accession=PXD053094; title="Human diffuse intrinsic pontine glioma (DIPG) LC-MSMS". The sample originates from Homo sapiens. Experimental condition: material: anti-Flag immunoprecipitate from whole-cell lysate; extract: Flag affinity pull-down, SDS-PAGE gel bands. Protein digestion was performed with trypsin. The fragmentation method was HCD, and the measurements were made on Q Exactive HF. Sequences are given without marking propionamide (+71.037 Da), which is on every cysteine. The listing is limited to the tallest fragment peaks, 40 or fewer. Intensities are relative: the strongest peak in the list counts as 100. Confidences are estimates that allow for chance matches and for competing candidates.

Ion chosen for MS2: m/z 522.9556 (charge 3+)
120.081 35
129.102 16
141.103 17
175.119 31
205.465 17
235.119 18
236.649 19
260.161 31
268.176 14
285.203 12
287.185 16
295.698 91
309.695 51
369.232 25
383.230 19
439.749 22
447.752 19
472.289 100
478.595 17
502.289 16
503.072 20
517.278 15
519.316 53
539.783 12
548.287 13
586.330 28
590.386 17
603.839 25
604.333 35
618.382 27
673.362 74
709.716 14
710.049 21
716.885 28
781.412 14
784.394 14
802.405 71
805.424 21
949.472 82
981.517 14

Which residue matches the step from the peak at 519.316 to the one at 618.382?
The residue mass of valine (V) is 99.068, which matches the gap of 99.066.

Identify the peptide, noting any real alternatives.
KRPHVFESNPSIR
Assignment confidence: 99%

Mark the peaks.
- y4, 472.289
- y8, 949.472
- y6, 673.362
- y7, 802.405
- b4, 519.316
- b5(2+), 309.695
- Imm-F, 120.081
- b4(2+), 260.161
- y1, 175.119
- y5, 586.330
- b5, 618.382
- y4(2+), 236.649
- b6(2+), 383.230
- b7(2+), 447.752
- int PH, 235.119
- a5, 590.386
- b4-NH3, 502.289
- precursor-NH3(3+), 517.278
- b2-NH3, 268.176
- b8, 981.517
- y7-H2O, 784.394
- b9(2+), 548.287
- b2, 285.203

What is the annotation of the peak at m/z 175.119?
m/z 175.119 is assigned as y1, that is, the last residue (R), charge 1+.

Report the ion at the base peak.
The peak at m/z 472.289 is y4: the last 4 residues (PSIR), charge 1+.